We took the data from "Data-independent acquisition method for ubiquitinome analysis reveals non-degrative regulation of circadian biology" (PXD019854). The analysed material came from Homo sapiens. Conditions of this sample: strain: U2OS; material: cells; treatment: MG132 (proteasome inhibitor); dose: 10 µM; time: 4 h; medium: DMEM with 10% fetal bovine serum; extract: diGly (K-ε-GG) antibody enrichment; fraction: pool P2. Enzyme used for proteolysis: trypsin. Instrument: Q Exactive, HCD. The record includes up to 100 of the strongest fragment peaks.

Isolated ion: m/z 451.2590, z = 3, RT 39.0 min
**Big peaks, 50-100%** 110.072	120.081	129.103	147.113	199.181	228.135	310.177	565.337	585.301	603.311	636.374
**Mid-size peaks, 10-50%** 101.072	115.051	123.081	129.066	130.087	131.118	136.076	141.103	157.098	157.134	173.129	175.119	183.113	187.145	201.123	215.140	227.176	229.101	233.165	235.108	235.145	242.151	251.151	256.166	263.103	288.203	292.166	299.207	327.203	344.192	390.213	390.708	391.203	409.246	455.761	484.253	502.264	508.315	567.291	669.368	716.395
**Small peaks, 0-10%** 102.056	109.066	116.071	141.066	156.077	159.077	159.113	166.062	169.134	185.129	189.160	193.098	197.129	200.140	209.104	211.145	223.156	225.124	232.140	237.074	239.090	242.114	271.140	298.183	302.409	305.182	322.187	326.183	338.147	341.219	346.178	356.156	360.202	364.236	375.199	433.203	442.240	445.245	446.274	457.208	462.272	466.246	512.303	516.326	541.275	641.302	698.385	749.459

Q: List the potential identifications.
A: {"K(gg)TGTTIAGVVYK": "99%"}

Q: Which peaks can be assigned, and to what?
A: y1-H2O at 129.103; y1-NH3 at 130.087; immonium Y at 136.076; y1 at 147.113; int AGV at 228.135; int IAG at 242.151; int GVV at 256.166; y2-H2O at 292.166; y2 at 310.177; b2-H2O at 326.183; int AGVV at 327.203; int IAGV at 341.219; b2 at 344.192; y3 at 409.246; b4-H2O at 484.253; b4 at 502.264; y4 at 508.315; y5 at 565.337; b5-H2O at 585.301; b5 at 603.311; y6 at 636.374; b6-H2O at 698.385; b6 at 716.395; y7 at 749.459